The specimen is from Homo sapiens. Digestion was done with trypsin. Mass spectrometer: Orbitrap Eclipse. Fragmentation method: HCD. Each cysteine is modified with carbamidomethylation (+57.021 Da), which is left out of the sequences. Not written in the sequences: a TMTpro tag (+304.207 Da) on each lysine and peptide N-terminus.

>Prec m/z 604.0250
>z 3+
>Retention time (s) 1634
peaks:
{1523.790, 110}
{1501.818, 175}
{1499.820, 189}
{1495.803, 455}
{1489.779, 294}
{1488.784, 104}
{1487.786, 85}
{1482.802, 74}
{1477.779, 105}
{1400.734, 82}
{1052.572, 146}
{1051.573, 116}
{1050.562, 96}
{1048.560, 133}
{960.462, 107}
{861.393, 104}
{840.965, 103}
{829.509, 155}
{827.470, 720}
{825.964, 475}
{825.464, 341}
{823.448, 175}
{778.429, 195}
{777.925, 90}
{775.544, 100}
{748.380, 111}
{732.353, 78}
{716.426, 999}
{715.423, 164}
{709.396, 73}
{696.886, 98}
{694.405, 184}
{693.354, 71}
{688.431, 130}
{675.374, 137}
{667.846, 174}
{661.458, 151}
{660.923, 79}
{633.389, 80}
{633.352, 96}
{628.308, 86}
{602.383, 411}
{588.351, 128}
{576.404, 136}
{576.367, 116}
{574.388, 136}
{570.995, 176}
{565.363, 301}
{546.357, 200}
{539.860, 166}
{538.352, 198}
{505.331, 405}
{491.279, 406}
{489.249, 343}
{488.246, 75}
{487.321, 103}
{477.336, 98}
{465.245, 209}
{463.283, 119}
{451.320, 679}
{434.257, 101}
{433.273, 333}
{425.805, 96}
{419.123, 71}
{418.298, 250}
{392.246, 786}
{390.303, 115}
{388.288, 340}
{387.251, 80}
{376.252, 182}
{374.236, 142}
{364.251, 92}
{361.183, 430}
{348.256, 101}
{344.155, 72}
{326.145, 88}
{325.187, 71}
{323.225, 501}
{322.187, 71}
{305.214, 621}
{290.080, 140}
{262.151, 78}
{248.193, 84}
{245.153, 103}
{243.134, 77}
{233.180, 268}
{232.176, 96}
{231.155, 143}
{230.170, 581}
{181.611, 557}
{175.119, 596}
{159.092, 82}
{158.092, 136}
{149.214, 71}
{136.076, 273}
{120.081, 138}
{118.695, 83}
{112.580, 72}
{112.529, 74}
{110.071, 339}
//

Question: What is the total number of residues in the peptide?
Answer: 10 amino acid residues.

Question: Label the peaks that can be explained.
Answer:
whole tag	305.21
y1	175.12
y3	361.18
b1	418.30
b4++	539.86
y1-NH3	158.09
a1	390.30
y8	960.46
y7	861.39
y9++	696.89
b2++	425.81
b6++	660.92
y6	732.35
y3-NH3	344.16

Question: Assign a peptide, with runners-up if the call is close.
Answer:
* LKVEELEGER: high, 99%

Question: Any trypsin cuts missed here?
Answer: The enzyme failed to cut after K2, giving a count of 1.

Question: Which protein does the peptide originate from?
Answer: Mitotic spindle assembly checkpoint protein MAD1 (MAD1L1, Q9Y6D9), residues 503 to 512.

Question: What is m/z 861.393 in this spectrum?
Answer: The peak at m/z 861.393 is assigned to y7, which represents the last 7 residues (EELEGER), charge 1+.

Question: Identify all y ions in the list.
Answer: y1, y3, y6, y7, y8 and y9.